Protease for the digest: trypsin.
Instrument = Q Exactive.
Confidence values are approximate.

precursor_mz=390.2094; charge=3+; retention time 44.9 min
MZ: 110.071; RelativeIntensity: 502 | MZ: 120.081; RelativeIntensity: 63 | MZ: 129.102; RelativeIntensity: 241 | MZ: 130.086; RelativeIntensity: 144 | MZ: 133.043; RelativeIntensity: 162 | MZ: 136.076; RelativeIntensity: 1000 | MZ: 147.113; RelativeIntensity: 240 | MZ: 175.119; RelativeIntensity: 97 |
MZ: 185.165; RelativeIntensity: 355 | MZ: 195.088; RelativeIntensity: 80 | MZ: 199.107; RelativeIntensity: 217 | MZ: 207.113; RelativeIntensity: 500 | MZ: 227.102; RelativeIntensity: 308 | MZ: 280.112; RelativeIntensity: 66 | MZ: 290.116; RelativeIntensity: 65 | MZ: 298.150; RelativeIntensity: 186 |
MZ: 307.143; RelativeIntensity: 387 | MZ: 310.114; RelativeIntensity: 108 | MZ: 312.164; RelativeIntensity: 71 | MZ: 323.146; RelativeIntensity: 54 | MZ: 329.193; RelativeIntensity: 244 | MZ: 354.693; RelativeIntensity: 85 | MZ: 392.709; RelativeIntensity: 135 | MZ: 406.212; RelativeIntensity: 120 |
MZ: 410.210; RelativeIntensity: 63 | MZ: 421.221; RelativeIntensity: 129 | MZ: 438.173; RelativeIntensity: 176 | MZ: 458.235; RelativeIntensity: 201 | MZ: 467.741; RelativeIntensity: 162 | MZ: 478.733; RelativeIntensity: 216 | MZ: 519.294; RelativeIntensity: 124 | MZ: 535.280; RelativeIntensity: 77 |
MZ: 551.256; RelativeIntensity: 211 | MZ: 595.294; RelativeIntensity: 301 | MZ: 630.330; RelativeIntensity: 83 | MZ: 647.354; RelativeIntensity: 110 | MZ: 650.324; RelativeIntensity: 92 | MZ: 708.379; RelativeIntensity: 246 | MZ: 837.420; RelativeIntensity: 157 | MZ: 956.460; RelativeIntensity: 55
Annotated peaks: 147.113 -> y1 +K; 307.143 -> y2 +C(+57.02); 406.212 -> y3 +V; 519.294 -> y4 +L; 647.354 -> y5 +Q; 392.709 -> y6++ +H; 421.221 -> y7++ +G; 956.460 -> y8 +D; 478.733 -> y8++; 535.280 -> y9++ +I; 650.324 -> b6; 129.102 -> y1-H2O; 130.086 -> y1-NH3; 290.116 -> y2-NH3; 630.330 -> y5-NH3; 185.165 -> a2; 310.114 -> int. DGH; 323.146 -> int. GHQ; 438.173 -> int. DGHQ; 110.071 -> immonium H; 133.043 -> immonium C(cam)
Leading candidate: VIDGHQLVC(+57.02)K - firm
Precursor mass error: -0.6 ppm; Intensity explained: 46%; Bond coverage: 9 of 9; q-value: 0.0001; Order taken from the database: none